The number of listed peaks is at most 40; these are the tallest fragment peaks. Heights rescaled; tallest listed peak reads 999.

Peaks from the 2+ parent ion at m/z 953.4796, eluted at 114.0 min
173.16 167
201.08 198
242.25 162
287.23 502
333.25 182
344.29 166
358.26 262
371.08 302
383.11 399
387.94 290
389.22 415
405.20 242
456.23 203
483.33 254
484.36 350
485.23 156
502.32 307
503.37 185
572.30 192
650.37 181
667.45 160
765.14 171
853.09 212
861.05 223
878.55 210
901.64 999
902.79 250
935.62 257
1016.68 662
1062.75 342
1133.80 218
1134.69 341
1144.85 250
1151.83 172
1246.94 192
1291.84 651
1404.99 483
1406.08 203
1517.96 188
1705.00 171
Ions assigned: 901.64 y8, 1016.68 y9, 1144.85 y10, 1291.84 y11, 1404.99 y12, 1517.96 y13, 389.22 b3, 502.32 b4, 484.36 b4-H2O, 902.79 y8 iso1, 1406.08 y12 iso1
Suggested sequence: EMQIIFQDPFASLNPR
Est. probability: 0.90
Chemical formula: C86H132N22O25S | Calculated monoisotopic mass: 1904.9455 Da | Mass error: -0.4 ppm | Share of listed intensity explained: 41% | Bonds covered: 6 of 15 | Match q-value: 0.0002 | Taxon: Deinococcus radiodurans | Precursor neutral mass: 1904.945 Da | Stretches of unproven order: E1-Q3, P9-R16

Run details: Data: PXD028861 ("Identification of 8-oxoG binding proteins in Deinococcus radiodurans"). The origin of the sample is Deinococcus radiodurans R1 = ATCC 13939 = DSM 20539. Recorded for this sample: strain: R1 (ATCC 13939); material: whole-cell lysate; genotype: wild type; treatment: 8-oxoG-modified RNA bait; medium: TGY; time: harvested at OD600 0.8; extract: RNA affinity pull-down eluate. Peptides were produced with trypsin as the protease. The fragments were produced by HCD. Fragment tolerance: 0.5 m/z.